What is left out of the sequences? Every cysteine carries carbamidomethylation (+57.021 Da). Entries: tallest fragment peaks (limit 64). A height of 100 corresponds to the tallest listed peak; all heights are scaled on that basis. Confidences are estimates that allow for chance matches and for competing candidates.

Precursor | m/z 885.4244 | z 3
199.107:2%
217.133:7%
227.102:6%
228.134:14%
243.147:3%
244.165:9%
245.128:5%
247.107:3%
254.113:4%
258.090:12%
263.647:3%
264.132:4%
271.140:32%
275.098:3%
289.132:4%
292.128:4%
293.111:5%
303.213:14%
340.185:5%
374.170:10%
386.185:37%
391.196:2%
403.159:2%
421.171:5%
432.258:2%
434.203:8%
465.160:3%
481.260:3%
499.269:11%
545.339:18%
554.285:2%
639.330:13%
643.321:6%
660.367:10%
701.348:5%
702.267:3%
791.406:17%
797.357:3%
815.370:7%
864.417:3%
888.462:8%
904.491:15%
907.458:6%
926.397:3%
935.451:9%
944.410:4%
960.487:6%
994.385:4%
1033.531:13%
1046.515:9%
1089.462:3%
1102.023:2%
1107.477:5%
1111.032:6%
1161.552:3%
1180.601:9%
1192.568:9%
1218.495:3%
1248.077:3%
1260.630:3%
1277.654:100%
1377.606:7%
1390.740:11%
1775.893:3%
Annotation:
  217.133 internal PF-CO
  243.147 a2+
  245.128 internal PF
  254.113 b2-NH3+
  258.090 internal PC
  264.132 internal QY-CO
  271.140 b2+
  289.132 internal CK
  292.128 internal QY
  293.111 internal YE
  303.213 y2+
  374.170 internal PFE
  386.185 internal PCK
  403.159 internal QYE-H2O
  421.171 internal QYE
  432.258 y3+
  434.203 b3+
  465.160 internal YEGD
  499.269 internal PCKI
  545.339 y4+
  639.330 y10++
  660.367 y5+
  791.406 y6+
  888.462 y14++
  904.491 y7+
  960.487 y16++
  1033.531 y8+
  1046.515 y18++
  1102.023 y19-H2O++
  1111.032 y19++
  1180.601 y9+
  1192.568 y20++
  1248.077 y21-NH3++
  1260.630 y10-NH3+
  1277.654 y10+
  1377.606 b12+
  1390.740 y11+
Likeliest peptide: [Carbamyl]-VQYEGDGSPCKIPFEIMDLEKR
How sure: 0.85
Mods: carbamylation on the N-terminus
Error: -0.1 ppm
Intensity explained: 78%
Backbone bonds with an ion: 15 of 21
Observed mass: 2653.251 Da
Residues whose order the peaks leave open: V1-Q2, G5-D6, G7-S8, P9-K11, K21-R22

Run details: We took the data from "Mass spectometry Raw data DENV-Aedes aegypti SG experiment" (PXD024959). Species listed for the study: Aedes aegypti and Dengue virus. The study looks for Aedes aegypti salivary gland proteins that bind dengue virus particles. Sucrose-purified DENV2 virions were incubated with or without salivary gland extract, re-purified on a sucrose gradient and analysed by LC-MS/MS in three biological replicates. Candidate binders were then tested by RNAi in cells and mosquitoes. Protease for the digest: trypsin.